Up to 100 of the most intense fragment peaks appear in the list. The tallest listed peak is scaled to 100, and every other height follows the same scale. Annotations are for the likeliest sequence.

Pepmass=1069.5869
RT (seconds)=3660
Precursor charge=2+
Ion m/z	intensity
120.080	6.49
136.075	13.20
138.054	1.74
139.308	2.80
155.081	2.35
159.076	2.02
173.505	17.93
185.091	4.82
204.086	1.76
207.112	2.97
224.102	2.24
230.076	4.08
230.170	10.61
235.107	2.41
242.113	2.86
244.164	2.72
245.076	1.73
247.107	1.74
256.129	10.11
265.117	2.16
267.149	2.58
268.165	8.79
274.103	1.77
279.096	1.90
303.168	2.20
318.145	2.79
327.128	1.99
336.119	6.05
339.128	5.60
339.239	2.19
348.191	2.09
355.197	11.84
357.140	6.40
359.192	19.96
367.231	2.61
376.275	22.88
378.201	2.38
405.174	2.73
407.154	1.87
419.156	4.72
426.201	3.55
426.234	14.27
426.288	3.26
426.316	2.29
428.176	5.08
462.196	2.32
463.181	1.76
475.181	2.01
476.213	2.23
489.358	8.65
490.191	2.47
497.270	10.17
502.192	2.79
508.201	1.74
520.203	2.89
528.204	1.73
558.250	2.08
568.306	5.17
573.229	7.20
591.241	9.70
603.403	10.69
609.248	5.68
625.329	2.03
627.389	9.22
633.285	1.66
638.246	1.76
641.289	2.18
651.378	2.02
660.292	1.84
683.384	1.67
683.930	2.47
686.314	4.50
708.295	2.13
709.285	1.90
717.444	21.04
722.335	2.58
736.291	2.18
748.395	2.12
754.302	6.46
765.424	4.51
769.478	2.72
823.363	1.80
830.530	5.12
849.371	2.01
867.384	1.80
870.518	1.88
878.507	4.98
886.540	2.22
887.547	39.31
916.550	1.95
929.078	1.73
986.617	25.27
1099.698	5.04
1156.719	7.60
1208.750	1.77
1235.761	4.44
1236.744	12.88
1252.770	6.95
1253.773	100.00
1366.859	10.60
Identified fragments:
m/z 376.275: y1 +K(+229.16)
m/z 489.358: y2 +I
m/z 603.403: y3 +N
m/z 717.444: y4 +N
m/z 830.530: y5 +L
m/z 887.547: y6 +G
m/z 986.617: y7 +V
m/z 1099.698: y8 +I
m/z 1156.719: y9 +G
m/z 1253.773: y10 +P
m/z 627.389: y10 2+
m/z 1366.859: y11 +L
m/z 683.930: y11 2+
m/z 235.107: b2 +AY
m/z 407.154: b4 +DG
m/z 508.201: b5 +T
m/z 609.248: b6 +T
m/z 870.518: y6-NH3
m/z 1236.744: y10-NH3
m/z 490.191: b5-H2O
m/z 591.241: b6-H2O
m/z 754.302: b7-H2O
m/z 867.384: b8-H2O
m/z 207.112: a2
m/z 155.081: int(PG)
m/z 159.076: int(GT)
m/z 247.107: int(TY-H2O)
m/z 265.117: int(TY)
m/z 268.165: int(LPG)
m/z 274.103: int(DGT)
m/z 279.096: int(YD)
m/z 336.119: int(YDG)
m/z 367.231: int(PGIV)
m/z 378.201: int(TYL)
m/z 136.075: Y immonium
m/z 230.170: cleaved tag
Possible identities:
#1 AYDGTTYLPGIVGLNNIK(+229.16), probability 99%
Molecular formula: C95[13C]4H157N22[15N]O29
Calculated monoisotopic mass: 2137.1622 Da
Precursor error: -1.4 ppm
Bonds covered: 15 of 17
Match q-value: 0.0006
Protein match: Ubiquitin carboxyl-terminal hydrolase 39 (USP39, Q53GS9)
Position in protein: 214-231
Observed mass: 2137.159 Da

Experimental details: The origin of the sample is Homo sapiens. SDS lysis of frozen tumour tissue, pooling per subgroup, trypsin digestion, TMT 4-plex labelling, basic pH RP fractionation into 12 fractions, TiO2 phosphopeptide enrichment; nanoLC-MS/MS on Orbitrap Fusion/Velos, HCD, data-dependent. Recorded for this sample: material: pituitary tumour tissue; clinical group: non-functioning pituitary tumour; extract: TiO2 phosphopeptide enrichment; tmt channels: non-invasive/non-recurrent (126), invasive (127, 129), recurrent (130); fraction: bRPLC fraction 12. The digestion used trypsin. Fragmentation | HCD.